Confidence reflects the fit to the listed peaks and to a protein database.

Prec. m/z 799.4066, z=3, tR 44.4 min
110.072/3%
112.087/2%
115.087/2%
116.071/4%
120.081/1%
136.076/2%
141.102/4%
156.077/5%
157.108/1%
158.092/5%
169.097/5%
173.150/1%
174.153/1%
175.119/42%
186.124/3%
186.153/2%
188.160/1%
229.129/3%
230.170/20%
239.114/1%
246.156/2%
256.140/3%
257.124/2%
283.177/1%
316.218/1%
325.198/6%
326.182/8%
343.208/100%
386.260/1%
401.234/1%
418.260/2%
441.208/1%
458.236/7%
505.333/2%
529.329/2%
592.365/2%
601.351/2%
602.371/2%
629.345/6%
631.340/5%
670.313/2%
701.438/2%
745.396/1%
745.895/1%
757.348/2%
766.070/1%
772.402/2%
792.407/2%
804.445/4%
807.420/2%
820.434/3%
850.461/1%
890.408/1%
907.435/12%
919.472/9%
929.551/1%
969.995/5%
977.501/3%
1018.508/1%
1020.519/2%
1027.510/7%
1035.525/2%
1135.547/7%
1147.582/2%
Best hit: (tmt)-NGK(succ)YDLDFK(tmt)SPDDPAR [0.90]
PTMs: a TMT 6/10/11-plex tag on the N-terminus, succinylation on K3 and a TMT 6/10/11-plex tag on K9; Chemical formula: C100[13C]8H164N24[15N]2O35; Calculated mass: 2395.2061 Da; Explained intensity: 80%; Bonds covered: 12 of 15; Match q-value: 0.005; Taxon: Mus musculus; Order not fixed by the main ion series: N1-G2, F8-K9, P11-D12
Identified fragments:
112.087 imm(R-NH3)
120.081 imm(F)
136.076 imm(Y)
141.102 internal PA-CO
157.108 y1-H2O
158.092 y1-NH3
169.097 internal PA
175.119 y1
229.129 y2-NH3
230.170 cleaved tag
246.156 y2
316.218 a1
325.198 y3-H2O
326.182 y3-NH3
343.208 y3
401.234 b2
441.208 y4-NH3
458.236 y4
505.333 internal FK(tmt)
592.365 internal FK(tmt)S
601.351 a3
629.345 b3
631.340 y9 2+
670.313 y6
745.396 y11 2+
745.895 y11 2+ isotope
757.348 y7
792.407 b4
820.434 b9 2+
890.408 b5-NH3
907.435 b5
969.995 b12 2+
1018.508 b13-H2O 2+
1020.519 b6
1027.510 b13 2+
1135.547 b7

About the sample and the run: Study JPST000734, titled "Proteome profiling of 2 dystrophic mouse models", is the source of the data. The sample originates from Mus musculus. Experimental condition: strain: C57BL/6 background; material: tibialis anterior muscle; health: mixed: healthy and Duchenne muscular dystrophy models; time: 16 weeks of age; multiplexed genotypes: wild type, mdx, mdx52 (3 mice each); fraction: IEF fraction 16. Peptides were produced with trypsin as the protease. Run on Q Exactive, fragmented with HCD.